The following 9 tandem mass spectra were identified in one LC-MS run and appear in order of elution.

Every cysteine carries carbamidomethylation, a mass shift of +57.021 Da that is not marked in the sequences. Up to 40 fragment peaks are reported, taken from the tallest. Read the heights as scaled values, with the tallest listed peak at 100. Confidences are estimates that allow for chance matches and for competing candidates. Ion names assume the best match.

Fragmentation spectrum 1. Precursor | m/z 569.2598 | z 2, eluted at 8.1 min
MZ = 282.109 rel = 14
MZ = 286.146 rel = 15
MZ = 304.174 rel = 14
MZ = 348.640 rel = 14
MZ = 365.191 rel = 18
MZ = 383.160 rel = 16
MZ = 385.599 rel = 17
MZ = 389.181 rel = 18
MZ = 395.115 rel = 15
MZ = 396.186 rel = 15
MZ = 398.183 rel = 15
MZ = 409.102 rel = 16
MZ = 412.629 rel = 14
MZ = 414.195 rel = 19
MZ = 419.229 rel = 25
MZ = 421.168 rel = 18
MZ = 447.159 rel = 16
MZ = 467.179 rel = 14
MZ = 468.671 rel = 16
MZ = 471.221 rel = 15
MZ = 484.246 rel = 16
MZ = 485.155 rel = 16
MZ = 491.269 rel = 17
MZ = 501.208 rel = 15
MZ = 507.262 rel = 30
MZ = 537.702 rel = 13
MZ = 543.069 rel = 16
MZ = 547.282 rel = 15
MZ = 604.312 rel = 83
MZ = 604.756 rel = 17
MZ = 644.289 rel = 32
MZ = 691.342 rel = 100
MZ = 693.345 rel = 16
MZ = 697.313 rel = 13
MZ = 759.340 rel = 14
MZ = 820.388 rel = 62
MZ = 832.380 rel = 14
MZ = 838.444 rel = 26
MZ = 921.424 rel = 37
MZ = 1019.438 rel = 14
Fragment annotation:
- 507.262: y4
- 604.312: y5
- 691.342: y6
- 820.388: y7
- 921.424: y8
- 389.181: y3-NH3
- 1019.438: y9-NH3
- 414.195: internal-SPTQ
Top hit: TDTESPTQMK (confidence 99%)
Bond coverage: 5 of 9 | Residues whose order the peaks leave open: T1-D2, T7-K10

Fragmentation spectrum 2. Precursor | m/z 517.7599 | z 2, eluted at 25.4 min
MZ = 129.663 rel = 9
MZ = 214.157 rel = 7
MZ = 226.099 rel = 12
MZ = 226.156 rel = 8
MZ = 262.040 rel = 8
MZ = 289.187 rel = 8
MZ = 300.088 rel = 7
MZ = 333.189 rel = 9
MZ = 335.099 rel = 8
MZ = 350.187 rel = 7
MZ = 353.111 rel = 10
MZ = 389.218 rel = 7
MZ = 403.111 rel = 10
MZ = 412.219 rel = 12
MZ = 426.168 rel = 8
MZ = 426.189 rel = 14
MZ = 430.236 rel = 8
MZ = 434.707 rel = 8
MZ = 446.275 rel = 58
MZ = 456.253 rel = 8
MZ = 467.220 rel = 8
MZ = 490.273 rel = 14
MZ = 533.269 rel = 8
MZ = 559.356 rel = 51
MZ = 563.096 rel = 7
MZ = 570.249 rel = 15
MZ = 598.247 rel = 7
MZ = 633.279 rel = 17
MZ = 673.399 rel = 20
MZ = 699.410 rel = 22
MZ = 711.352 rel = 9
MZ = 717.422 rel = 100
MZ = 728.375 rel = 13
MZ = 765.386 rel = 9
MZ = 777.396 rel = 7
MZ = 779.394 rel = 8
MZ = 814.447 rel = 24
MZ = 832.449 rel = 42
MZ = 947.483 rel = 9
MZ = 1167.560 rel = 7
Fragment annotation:
- 333.189: y3
- 446.275: y4
- 559.356: y5
- 717.422: y7
- 832.449: y8
- 947.483: y9
- 699.410: y7-H2O
- 814.447: y8-H2O
- 300.088: b3-H2O
Top hit: SDDGTLLTGR (confidence 99%)
Bond coverage: 6 of 9 | Residues whose order the peaks leave open: G4-T5, T8-R10

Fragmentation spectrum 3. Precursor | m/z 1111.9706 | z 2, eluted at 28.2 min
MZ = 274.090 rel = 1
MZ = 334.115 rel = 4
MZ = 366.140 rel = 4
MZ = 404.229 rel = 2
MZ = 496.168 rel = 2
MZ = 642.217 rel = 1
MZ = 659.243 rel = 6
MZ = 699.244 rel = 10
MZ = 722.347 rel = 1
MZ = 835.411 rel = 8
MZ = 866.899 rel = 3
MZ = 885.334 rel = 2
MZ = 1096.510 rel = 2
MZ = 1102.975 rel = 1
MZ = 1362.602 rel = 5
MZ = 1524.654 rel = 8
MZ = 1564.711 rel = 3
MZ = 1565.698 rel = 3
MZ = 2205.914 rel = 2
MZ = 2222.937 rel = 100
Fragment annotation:
- 404.229: y3
- 722.347: y7
- 835.411: y8
- 1096.510: y10
- 1564.711: y16
- 866.899: y18++
- 659.243: b6
- 885.334: b8
- 642.217: b6-NH3
- 1102.975: precursor-H2O++
- 2222.937: precursor
Top hit: TCDNPAPEGGGATCLGSSSQTR (confidence 90%)
Bond coverage: 7 of 21 | Residues whose order the peaks leave open: T1-N4, P5-A6, P7-E8, G9-A12, T13-C14, G16-S19, Q20-R22

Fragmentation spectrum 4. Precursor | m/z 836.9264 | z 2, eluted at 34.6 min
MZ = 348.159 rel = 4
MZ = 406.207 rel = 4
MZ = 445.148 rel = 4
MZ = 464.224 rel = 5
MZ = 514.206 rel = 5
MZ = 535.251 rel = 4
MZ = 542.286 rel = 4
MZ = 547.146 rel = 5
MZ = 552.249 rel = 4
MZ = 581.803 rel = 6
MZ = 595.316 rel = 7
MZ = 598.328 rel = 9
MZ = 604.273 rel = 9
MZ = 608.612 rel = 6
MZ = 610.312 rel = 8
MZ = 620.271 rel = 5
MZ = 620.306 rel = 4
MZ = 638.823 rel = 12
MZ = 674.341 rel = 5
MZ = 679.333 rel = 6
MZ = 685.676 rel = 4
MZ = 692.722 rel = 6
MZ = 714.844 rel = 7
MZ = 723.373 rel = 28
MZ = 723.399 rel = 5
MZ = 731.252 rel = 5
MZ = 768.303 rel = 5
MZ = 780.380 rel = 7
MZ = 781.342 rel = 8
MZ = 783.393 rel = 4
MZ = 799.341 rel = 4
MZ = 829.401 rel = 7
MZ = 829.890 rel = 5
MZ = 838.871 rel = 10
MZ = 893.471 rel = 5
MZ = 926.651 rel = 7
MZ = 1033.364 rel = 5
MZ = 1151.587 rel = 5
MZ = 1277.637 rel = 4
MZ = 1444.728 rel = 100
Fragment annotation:
- 610.312: y11++
- 638.823: y12++
- 674.341: y13++
- 1444.728: y14
- 893.471: b9
Top hit: EVPAGPQTLTSQTSEK (confidence 90%)
Bond coverage: 5 of 15 | Residues whose order the peaks leave open: E1-V2, P6-L9, T10-K16

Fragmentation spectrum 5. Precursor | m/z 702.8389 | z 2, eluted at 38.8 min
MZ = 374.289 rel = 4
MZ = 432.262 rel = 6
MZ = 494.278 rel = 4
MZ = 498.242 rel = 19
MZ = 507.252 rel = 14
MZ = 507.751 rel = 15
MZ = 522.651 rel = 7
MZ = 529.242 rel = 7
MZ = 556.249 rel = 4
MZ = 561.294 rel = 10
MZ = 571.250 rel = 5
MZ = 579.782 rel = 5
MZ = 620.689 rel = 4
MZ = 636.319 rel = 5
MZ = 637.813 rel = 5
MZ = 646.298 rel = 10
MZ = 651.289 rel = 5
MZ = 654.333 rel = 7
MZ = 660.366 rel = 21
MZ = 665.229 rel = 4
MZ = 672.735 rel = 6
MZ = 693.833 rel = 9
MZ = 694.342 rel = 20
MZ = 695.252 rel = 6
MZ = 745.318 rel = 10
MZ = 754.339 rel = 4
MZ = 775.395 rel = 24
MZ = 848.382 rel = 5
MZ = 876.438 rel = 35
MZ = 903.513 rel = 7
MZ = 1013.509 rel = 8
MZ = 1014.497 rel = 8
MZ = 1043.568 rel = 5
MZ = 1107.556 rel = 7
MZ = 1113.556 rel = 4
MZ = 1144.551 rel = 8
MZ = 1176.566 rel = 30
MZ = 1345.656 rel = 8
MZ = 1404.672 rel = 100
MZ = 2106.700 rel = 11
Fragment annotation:
- 432.262: y4
- 561.294: y5
- 660.366: y6
- 775.395: y7
- 876.438: y8
- 1013.509: y9
- 507.252: y9++
- 1176.566: y10
- 646.298: y11++
- 529.242: b4
- 745.318: b6
- 498.242: y9-H2O++
- 579.782: y10-H2O++
- 693.833: precursor-H2O++
- 1404.672: precursor
- 507.751: y9++ isotope
Top hit: LDYHTDVEGLSR (confidence 99%)
Bond coverage: 8 of 11 | Residues whose order the peaks leave open: G9-R12

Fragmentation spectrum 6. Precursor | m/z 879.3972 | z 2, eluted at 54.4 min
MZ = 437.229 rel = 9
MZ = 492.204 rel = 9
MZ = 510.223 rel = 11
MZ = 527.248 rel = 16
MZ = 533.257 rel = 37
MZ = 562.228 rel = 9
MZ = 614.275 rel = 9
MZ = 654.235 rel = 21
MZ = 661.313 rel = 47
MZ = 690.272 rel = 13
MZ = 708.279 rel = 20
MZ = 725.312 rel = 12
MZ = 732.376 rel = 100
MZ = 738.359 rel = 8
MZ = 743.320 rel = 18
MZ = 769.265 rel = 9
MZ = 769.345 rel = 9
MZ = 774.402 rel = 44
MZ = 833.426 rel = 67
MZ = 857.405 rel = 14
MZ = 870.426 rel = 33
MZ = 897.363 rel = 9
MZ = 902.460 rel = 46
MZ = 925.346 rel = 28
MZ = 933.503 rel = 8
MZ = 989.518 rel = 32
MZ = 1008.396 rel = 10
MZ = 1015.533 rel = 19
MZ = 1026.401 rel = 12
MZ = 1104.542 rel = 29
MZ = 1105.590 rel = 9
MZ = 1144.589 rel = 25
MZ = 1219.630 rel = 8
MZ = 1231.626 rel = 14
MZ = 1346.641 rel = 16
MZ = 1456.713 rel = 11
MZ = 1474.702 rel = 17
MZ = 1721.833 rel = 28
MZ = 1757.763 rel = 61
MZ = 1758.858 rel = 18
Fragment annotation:
- 732.376: y7
- 833.426: y8
- 989.518: y10
- 1104.542: y11
- 769.345: y14++
- 654.235: b5
- 769.265: b6
- 925.346: b8
- 1026.401: b9
- 1008.396: b9-H2O
- 897.363: a8
- 1757.763: precursor
Top hit: YGCCLDGVTPAQGFGR (confidence 90%)
Bond coverage: 5 of 15 | Residues whose order the peaks leave open: Y1-G2, C3-L5, G7-V8, P10-R16

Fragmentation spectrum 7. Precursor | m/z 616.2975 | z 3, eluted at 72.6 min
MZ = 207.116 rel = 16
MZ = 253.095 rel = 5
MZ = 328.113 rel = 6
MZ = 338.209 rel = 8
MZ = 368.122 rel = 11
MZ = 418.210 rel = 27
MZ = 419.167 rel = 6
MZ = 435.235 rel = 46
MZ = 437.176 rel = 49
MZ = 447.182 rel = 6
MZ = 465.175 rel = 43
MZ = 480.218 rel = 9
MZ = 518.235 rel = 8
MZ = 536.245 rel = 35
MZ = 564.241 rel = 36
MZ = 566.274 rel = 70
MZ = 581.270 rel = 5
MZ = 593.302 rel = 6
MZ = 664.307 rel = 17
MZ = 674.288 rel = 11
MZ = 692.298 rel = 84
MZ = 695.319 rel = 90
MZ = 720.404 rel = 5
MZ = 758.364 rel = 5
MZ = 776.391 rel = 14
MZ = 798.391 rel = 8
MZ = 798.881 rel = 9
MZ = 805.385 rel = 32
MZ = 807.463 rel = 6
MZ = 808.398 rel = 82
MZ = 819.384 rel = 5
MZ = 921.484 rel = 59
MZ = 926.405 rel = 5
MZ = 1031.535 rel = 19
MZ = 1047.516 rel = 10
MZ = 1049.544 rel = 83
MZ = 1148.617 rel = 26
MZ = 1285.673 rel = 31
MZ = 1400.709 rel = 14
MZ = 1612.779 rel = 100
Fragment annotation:
- 435.235: y3
- 566.274: y4
- 695.319: y5
- 808.398: y6
- 921.484: y7
- 1049.544: y8
- 1148.617: y9
- 1285.673: y10
- 1400.709: y11
- 758.364: y12++
- 1612.779: y13
- 447.182: b4
- 926.405: b8
- 418.210: y3-NH3
- 1031.535: y8-H2O
- 798.391: y13-NH3++
- 207.116: a2
- 253.095: internal-DH
- 328.113: internal-PDD
- 368.122: internal-DDH
- 465.175: internal-PDDH
- 480.218: internal-DHVQ
- 564.241: internal-PDDHV
- 692.298: internal-PDDHVQ
Top hit: SFPDDHVQLLEMPYR (confidence 99%)
Bond coverage: 11 of 14 | Residues whose order the peaks leave open: S1-F2, P13-R15

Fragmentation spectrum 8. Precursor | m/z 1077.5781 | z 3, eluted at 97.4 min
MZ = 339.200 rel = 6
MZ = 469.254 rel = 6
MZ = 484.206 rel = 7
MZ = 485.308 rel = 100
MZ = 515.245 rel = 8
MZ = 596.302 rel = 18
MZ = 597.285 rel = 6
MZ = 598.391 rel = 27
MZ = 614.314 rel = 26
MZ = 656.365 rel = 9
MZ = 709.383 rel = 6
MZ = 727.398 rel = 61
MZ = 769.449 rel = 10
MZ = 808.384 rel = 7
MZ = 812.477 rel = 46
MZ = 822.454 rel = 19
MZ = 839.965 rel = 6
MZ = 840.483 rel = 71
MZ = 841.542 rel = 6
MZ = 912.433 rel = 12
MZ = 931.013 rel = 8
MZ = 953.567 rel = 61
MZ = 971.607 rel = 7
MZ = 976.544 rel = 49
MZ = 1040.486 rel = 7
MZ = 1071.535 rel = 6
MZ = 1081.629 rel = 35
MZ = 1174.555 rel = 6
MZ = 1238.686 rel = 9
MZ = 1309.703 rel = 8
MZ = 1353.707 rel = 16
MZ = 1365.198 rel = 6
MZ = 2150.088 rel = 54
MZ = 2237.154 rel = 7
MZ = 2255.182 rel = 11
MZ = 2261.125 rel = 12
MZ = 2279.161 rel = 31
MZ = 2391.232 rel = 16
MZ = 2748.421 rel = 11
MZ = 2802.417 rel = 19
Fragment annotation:
- 485.308: y4
- 598.391: y5
- 976.544: y8
- 1238.686: y10
- 1353.707: y11
- 2150.088: y18
- 2391.232: y20
- 515.245: b5
- 614.314: b6
- 727.398: b7
- 840.483: b8
- 953.567: b9
- 1081.629: b10
- 2255.182: b20
- 2261.125: y19-NH3
- 596.302: b6-H2O
- 597.285: b6-NH3
- 709.383: b7-H2O
- 2237.154: b20-H2O
- 339.200: internal-LQP
- 484.206: internal-PEQE
Top hit: AIDQSVLLLQPEQELTVDYVYSQLPLQK (confidence 90%)
Bond coverage: 11 of 27 | Residues whose order the peaks leave open: A1-S5, P11-V17, Y19-V20, Y21-Q23, P25-K28

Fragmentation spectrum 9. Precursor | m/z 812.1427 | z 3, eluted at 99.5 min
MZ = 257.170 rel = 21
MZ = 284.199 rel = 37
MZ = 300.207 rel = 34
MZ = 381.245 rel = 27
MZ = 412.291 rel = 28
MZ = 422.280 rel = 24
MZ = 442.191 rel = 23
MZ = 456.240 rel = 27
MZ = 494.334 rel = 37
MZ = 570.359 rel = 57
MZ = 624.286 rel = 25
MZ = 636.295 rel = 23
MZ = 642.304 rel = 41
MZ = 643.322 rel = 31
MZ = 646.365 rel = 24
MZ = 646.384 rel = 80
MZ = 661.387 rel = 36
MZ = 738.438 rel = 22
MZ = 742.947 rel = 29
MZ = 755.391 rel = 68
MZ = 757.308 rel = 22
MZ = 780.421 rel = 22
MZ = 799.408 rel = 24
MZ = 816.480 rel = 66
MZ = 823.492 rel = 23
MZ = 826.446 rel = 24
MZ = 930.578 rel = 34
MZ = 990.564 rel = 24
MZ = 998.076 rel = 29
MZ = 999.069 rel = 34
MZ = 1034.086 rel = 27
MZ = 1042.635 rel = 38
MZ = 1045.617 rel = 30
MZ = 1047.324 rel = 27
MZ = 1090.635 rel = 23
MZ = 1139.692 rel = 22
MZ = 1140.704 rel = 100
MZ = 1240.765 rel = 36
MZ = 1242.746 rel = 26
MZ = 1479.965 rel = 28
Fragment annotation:
- 646.384: y6
- 816.480: y8
- 1042.635: y10
- 1139.692: y11
- 570.359: y11++
- 1240.765: y12
- 998.076: y20++
- 422.280: b5-H2O
- 284.199: internal-VLA
- 494.334: internal-PLLLG
Top hit: GVVLAPDGTTVALTPLLLGIESGLK (confidence 90%)
Bond coverage: 6 of 24 | Residues whose order the peaks leave open: G1-A5, P6-L13, L18-G19, I20-K25

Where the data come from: Cleaved with trypsin. The mass spectrometer used for acquisition was timsTOF Pro.